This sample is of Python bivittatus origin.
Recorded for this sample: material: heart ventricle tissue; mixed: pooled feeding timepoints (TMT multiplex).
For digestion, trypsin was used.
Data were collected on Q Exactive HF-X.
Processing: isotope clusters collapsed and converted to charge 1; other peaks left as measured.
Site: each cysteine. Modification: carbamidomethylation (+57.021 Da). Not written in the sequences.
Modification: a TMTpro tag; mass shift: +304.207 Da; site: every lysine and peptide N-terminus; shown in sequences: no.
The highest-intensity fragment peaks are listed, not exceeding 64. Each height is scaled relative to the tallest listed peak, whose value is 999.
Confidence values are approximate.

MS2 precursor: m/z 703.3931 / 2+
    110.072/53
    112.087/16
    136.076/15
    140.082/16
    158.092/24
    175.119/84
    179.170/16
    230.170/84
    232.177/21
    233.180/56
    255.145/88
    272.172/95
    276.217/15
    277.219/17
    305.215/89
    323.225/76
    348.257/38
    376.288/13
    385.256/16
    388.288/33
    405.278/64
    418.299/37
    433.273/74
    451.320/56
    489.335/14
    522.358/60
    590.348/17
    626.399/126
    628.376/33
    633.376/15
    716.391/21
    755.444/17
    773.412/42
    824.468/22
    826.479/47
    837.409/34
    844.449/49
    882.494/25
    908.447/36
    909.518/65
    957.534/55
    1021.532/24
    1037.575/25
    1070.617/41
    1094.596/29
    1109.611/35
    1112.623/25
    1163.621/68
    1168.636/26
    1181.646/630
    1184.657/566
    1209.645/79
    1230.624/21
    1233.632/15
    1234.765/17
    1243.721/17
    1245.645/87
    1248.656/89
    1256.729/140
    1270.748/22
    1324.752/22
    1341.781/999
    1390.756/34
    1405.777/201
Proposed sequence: QM[Oxidation]AEGALLPR
ID confidence: 90%
Modifications: oxidation on M2
Formula: C54[13C]7H105N15[15N]2O18S
Theoretical neutral mass: 1404.7720 Da
Mass error: -0.2 ppm
Cleavages seen: 9 of 9
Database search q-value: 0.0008
Protein: protein-histidine N-methyltransferase (SETD3, A0A9F2WDZ5)
Species: Python bivittatus
Measured neutral mass: 1404.772 Da
Order taken from the database: none
Peak labels:
112.087,imm R-NH3
158.092,y1-NH3
175.119,y1
255.145,y2-NH3
272.172,y2
305.215,whole tag
385.256,y3
405.278,a1
433.273,b1
626.399,y6
716.391,b4-CH4SO
755.444,y7
773.412,b5-CH4SO
826.479,y8
837.409,b5
844.449,b6-CH4SO
908.447,b6
909.518,y9-CH4SO
957.534,b7-CH4SO
1021.532,b7
1070.617,b8-CH4SO
1405.777,precursor